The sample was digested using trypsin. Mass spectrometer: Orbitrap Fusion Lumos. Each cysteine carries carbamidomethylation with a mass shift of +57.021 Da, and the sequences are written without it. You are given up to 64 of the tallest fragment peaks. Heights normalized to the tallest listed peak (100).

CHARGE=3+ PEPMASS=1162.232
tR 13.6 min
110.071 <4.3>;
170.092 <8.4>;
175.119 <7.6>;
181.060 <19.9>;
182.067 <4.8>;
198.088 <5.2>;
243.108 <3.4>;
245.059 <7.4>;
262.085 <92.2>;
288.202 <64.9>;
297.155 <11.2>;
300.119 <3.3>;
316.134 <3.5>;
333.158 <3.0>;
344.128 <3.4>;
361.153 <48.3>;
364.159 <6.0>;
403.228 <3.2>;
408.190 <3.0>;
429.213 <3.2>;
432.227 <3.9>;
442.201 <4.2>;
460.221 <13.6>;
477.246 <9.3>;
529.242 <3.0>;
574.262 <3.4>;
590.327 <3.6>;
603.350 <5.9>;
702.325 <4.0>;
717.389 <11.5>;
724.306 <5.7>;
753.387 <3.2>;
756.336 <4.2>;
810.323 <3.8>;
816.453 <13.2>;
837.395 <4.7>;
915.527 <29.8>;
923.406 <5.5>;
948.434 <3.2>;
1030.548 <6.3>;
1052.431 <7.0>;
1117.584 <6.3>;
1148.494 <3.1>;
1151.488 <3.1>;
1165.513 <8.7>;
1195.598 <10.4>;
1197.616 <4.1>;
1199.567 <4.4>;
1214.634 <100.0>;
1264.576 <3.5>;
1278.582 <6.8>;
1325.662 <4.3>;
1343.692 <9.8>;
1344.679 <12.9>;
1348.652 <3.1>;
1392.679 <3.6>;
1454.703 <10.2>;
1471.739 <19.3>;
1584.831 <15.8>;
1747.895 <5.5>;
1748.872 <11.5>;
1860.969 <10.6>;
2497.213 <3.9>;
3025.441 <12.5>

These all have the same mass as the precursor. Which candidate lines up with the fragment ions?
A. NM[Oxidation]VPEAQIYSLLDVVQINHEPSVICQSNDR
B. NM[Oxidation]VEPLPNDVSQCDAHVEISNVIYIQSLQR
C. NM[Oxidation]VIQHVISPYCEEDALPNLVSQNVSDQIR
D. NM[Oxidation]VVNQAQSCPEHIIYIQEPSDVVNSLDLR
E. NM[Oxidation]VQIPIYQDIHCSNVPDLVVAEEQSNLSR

D

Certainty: 99%
Assignments: immonium H 110.071, y_1 175.119, b_2-CH4SO 198.088, internal-NQ 243.108, b_2-NH3 245.059, b_2 262.085, y_2 288.202, b_3-CH4SO 297.155, internal-PSD 300.119, a_3 333.158, b_3-NH3 344.128, b_3 361.153, internal-PEH 364.159, y_3 403.228, a_4 432.227, internal-NQAQ 442.201, b_4 460.221, internal-PEHI 477.246, b_5 574.262, internal-PEHII 590.327, y_5 603.350, b_6 702.325, y_6 717.389, internal-PEHIIY 753.387, b_13++ 756.336, y_7 816.453, y_8 915.527, y_9 1030.548, y_10 1117.584, b_10 1148.494, y_11-NH3 1197.616, y_11 1214.634, y_12-H2O 1325.662, y_12 1343.692, y_13-NH3 1454.703, y_13 1471.739, y_14 1584.831, y_15 1747.895, y_16 1860.969, y_21 2497.213, y_26 3025.441